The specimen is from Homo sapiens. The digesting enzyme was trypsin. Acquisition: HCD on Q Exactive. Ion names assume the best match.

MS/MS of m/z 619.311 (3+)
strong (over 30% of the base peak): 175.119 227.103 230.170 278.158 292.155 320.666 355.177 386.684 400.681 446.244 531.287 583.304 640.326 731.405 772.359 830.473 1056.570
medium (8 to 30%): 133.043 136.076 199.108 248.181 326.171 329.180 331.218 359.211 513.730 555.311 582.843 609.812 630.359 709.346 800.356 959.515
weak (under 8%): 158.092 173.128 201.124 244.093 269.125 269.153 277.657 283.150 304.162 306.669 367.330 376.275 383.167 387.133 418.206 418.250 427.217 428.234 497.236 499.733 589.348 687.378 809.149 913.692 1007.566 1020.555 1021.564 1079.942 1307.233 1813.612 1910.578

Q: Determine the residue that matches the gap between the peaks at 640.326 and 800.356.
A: gap=160.030; residue=cysteine (C) with carbamidomethylation; residue mass=160.031

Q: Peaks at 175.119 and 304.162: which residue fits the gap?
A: Measured gap 129.043 versus residue mass 129.043: a match to glutamate (E).

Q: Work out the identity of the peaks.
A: y1 +R (175.119); y2 +E (304.162); y3 +N (418.206); y4 +I (531.287); y5 +V (630.359); y6 +T (731.405); y7 +V (830.473); y8 +E (959.515); y9 +P (1056.570); b1 +[+229.1629]-E (359.211); b2 +S (446.244); b3 +H (583.304); b3^2 (292.155); b4 +G (640.326); b4^2 (320.666); b5 +C[+57.0215] (800.356); b5^2 (400.681); b7^2 +PE (513.730); y1-NH3 (158.092); b2-H2O (428.234); b3-H2O^2 (283.150); a1 (331.218); a2 (418.250); a3 (555.311); a5 (772.359); internal VT-CO (173.128); internal PE-CO (199.108); internal VT (201.124); internal PE (227.103); internal NE (244.093); internal PEV (326.171); internal C[+57.0215]PE (387.133); internal PEVT (427.217); immonium C(cam) (133.043); intact tag (230.170)

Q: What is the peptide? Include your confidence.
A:
  [+229.1629]-ESHGC[+57.0215]PEVTVINER (99%)

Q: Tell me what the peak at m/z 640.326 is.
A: m/z 640.326 represents b4, namely the first 4 residues (ESHG), charge 1+.

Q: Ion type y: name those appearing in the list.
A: y1, y2, y3, y4, y5, y6, y7, y8 and y9.

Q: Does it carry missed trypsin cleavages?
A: Count: 0.